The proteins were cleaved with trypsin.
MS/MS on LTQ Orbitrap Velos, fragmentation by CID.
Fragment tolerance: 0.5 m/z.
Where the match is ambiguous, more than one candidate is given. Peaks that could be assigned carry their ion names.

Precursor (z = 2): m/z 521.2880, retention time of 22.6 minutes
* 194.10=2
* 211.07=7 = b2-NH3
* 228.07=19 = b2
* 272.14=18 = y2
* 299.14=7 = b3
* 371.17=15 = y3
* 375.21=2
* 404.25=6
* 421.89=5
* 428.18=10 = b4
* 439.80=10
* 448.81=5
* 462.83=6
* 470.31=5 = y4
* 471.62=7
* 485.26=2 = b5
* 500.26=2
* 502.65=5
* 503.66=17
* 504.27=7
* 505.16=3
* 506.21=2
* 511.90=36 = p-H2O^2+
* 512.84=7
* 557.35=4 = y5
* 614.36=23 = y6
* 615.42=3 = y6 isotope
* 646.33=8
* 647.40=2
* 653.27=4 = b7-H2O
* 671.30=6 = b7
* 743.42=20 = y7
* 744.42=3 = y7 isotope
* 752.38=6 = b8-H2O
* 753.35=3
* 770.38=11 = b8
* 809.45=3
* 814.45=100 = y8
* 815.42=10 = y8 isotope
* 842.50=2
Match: VQAEGSVVPR (very strong)
PTMs: none
Chemical formula: C44H76N14O15
Theoretical neutral mass: 1040.5615 Da
Mass error: -0.0 ppm
Explained intensity: 75%
Backbone bonds with an ion: 7 of 9
Observed mass: 1040.561 Da
Order not fixed by the main ion series: V1-Q2, P9-R10